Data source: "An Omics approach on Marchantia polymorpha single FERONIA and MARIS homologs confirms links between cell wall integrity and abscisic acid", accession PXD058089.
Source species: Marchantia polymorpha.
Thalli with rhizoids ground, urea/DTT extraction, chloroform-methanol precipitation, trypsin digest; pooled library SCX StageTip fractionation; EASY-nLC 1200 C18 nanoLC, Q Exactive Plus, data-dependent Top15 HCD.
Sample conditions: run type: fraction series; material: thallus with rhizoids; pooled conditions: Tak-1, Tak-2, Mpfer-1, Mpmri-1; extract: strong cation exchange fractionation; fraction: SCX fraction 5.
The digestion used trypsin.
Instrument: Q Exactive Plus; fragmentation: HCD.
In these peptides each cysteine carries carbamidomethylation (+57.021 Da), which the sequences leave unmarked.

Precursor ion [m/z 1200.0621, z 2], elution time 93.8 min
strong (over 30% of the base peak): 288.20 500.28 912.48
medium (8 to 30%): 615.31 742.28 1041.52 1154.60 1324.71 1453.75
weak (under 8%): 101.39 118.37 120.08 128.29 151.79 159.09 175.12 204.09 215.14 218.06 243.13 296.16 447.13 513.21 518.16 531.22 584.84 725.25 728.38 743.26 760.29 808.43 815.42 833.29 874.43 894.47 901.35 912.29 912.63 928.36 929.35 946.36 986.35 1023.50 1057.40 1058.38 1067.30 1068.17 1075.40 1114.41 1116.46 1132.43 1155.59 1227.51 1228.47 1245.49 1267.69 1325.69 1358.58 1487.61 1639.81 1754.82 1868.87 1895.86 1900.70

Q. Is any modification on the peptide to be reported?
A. No, nothing to report.

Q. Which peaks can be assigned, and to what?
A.
y1 175.12
y2 288.20
y4 500.28
y5 615.31
y6 728.38
y7 815.42
y8 912.48
y9 1041.52
y10 1154.60
y11 1267.69
y12 1324.71
y13 1453.75
y14 1639.81
y16 1868.87
b2 243.13
b5 531.22
b7 760.29
b8 946.36
b9 1075.40
b10 1132.43
y8-H2O 894.47
y9-H2O 1023.50
b3-H2O 296.16
b5-H2O 513.21
b7-H2O 742.28
b7-NH3 743.26
b8-H2O 928.36
b8-NH3 929.35
b9-H2O 1057.40
b9-NH3 1058.38
b10-H2O 1114.41
b11-H2O 1227.51
b11-NH3 1228.47
a2 215.14
internal-GC 218.06
internal-GCND 447.13
imm W 159.09

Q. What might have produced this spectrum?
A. ELAGCNDWEGLLEPSLDPDLR - 0.99

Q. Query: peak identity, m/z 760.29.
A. m/z 760.29 is labelled b7, which refers to the first 7 residues (ELAGCND), charge 1+.